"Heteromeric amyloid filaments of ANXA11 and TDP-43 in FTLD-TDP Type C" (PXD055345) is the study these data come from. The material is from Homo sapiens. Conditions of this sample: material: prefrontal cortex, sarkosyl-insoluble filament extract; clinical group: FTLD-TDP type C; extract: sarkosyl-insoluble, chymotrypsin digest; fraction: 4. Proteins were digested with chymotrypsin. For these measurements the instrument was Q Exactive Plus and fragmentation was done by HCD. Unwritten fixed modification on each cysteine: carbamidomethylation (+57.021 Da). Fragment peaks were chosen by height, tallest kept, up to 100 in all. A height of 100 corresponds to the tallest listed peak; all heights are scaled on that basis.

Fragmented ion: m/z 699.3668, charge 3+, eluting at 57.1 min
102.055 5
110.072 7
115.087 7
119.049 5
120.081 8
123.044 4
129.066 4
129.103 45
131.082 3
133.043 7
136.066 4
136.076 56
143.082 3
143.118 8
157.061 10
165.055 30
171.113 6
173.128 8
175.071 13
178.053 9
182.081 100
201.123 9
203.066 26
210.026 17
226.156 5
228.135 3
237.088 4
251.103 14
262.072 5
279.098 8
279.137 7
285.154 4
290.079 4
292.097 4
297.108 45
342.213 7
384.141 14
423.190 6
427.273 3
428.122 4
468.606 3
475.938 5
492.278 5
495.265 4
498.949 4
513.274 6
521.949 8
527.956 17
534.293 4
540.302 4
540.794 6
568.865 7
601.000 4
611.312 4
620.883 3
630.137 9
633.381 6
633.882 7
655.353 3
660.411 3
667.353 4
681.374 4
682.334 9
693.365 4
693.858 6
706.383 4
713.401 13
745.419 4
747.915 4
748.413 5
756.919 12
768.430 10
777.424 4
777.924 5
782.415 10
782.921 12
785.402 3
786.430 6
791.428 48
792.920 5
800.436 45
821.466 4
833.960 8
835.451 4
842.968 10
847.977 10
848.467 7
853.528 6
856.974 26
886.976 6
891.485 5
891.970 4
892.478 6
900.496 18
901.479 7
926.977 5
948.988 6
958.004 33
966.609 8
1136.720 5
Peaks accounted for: 182.08 y1; 136.08 imm. Y; 791.43 b16-H2O²⁺; 297.11 y2; 800.44 b16²⁺; 958.00 b19²⁺; 203.07 int. SD; 856.97 b17²⁺; 900.50 b18²⁺; 384.14 y3; 175.07 int. SS; 713.40 b14²⁺; 756.92 b15²⁺; 847.98 b17-H2O²⁺; 157.06 int. SS-H2O; 201.12 int. SI; 143.12 int. IG-CO; 173.13 int. SI-CO; 966.61 b10; 279.10 y2-H2O; 568.87 b12²⁺; 115.09 a2; 633.88 b13²⁺ M+1; 342.21 b4; 133.04 imm. C(cam); 848.47 b17-NH3²⁺; 633.38 b13²⁺; 948.99 b19-H2O²⁺; 171.11 int. IG; 892.48 b18-NH3²⁺ M+1; 853.53 b9; 748.41 b15-NH3²⁺; 891.49 b18-H2O²⁺; 1136.72 b12; 102.06 imm. E; 693.37 precursor-H2O³⁺; 290.08 int. EC; 747.92 b15-H2O²⁺; 129.07 int. AG; 891.97 b18-NH3²⁺; 143.08 b2; 427.27 b9²⁺
Assignment: AAKAGARKVIGIECSSISDY
Match probability: 0.99
Modifications: only the fixed ones
Calculated mass: 2095.0732 Da
Precursor error: +2.6 ppm
Intensity explained: 60%
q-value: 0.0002
From protein: Protein arginine N-methyltransferase 1 (PRMT1, Q99873)
Residues: 106-125
Taxon: Homo sapiens
Measured neutral mass: 2095.079 Da